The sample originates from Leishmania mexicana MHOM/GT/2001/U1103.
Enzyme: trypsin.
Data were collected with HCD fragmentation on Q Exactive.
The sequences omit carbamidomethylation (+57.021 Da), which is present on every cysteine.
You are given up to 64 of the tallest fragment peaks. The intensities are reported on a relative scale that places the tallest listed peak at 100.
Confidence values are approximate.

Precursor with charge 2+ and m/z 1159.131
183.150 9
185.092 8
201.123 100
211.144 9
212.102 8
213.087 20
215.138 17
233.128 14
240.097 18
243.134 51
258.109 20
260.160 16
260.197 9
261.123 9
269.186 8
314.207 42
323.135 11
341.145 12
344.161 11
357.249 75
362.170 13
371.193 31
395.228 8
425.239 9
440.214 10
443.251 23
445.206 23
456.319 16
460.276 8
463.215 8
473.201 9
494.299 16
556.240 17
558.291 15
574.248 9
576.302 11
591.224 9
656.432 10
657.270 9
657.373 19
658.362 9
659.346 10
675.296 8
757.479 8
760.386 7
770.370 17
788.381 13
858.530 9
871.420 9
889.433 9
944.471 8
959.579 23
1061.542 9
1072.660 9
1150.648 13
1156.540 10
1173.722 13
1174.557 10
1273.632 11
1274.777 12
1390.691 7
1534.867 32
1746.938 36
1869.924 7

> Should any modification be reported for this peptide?
The answer is no.

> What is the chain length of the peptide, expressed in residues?
Length: 21 residues.

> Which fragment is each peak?
260.197: y2 +LK | 357.249: y3 +P | 456.319: y4 +V | 656.432: y6 +TV | 757.479: y7 +T | 858.530: y8 +T | 959.579: y9 +T | 1072.660: y10 +I | 1173.722: y11 +T | 1534.867: y14 +PYT | 1746.938: y16 +PD | 201.123: b2 +TV | 314.207: b3 +I | 443.251: b4 +E | 425.239: b4-H2O | 183.150: int(PL-CO) | 185.092: int(PD-CO) | 211.144: int(PL) | 213.087: int(PD) | 215.138: int(TI) | 233.128: int(PY-CO) | 240.097: int(EQ-H2O) | 243.134: int(IE) | 258.109: int(EQ) | 261.123: int(PY) | 341.145: int(QPD) | 344.161: int(PYT-H2O) | 362.170: int(PYT) | 371.193: int(IEQ) | 463.215: int(PYTT) | 473.201: int(PDPY) | 574.248: int(PDPYT) | 576.302: int(PYTTI) | 675.296: int(PDPYTT)

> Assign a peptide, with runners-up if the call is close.
* TVIEQPDPYTTITTTTVVPLK (0.99)

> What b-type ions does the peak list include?
b2, b3 and b4.

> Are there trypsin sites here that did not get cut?
None were missed.

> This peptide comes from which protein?
Flagellar radial spoke protein (LMXM_13_0430, E9AP67), residues 109 to 129.